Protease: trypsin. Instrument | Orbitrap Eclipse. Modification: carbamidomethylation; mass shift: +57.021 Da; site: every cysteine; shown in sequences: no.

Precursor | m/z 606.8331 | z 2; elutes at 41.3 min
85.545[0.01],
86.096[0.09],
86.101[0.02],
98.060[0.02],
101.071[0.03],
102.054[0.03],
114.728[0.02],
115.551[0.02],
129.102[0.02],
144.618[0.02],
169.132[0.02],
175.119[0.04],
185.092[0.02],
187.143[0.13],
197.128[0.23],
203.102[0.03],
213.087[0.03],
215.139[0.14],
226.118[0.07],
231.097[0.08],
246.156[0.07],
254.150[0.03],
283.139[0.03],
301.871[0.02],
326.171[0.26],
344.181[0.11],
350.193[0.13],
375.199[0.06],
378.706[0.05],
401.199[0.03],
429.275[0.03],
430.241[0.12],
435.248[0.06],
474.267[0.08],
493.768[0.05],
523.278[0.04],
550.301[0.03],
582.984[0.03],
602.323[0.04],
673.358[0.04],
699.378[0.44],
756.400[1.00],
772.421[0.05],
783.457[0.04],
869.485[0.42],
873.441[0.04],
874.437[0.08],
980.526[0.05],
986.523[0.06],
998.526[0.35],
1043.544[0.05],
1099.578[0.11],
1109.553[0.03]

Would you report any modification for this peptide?
No modification to report.

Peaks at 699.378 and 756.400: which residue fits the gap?
Here the gap is 57.022, a match for glycine (G) with its residue mass of 57.021.

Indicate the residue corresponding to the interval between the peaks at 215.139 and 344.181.
Between the peaks lies a gap of 129.042, matching glutamate (E), for which the residue mass is 129.043.

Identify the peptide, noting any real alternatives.
LTELGPQVEAR (confidence 0.99)

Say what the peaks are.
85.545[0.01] [unassigned],
86.096[0.09] [imm. L/I],
86.101[0.02] [unassigned],
98.060[0.02] [unassigned],
101.071[0.03] [imm. Q],
102.054[0.03] [imm. E],
114.728[0.02] [unassigned],
115.551[0.02] [unassigned],
129.102[0.02] [unassigned],
144.618[0.02] [unassigned],
169.132[0.02] [unassigned],
175.119[0.04] [y1],
185.092[0.02] [unassigned],
187.143[0.13] [a2],
197.128[0.23] [b2-18],
203.102[0.03] [int. TE-28],
213.087[0.03] [int. TE-18],
215.139[0.14] [b2],
226.118[0.07] [int. PQ],
231.097[0.08] [int. TE],
246.156[0.07] [y2],
254.150[0.03] [unassigned],
283.139[0.03] [int. GPQ],
301.871[0.02] [unassigned],
326.171[0.26] [b3-18],
344.181[0.11] [b3],
350.193[0.13] [y6^2+],
375.199[0.06] [y3],
378.706[0.05] [y7^2+],
401.199[0.03] [unassigned],
429.275[0.03] [unassigned],
430.241[0.12] [unassigned],
435.248[0.06] [y8^2+],
474.267[0.08] [y4],
493.768[0.05] [unassigned],
523.278[0.04] [unassigned],
550.301[0.03] [unassigned],
582.984[0.03] [unassigned],
602.323[0.04] [y5],
673.358[0.04] [unassigned],
699.378[0.44] [y6],
756.400[1.00] [y7],
772.421[0.05] [unassigned],
783.457[0.04] [unassigned],
869.485[0.42] [y8],
873.441[0.04] [unassigned],
874.437[0.08] [unassigned],
980.526[0.05] [unassigned],
986.523[0.06] [unassigned],
998.526[0.35] [y9],
1043.544[0.05] [unassigned],
1099.578[0.11] [y10],
1109.553[0.03] [unassigned]

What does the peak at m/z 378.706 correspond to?
For m/z 378.706, the assignment is y7^2+: the last 7 residues (GPQVEAR), charge 2+.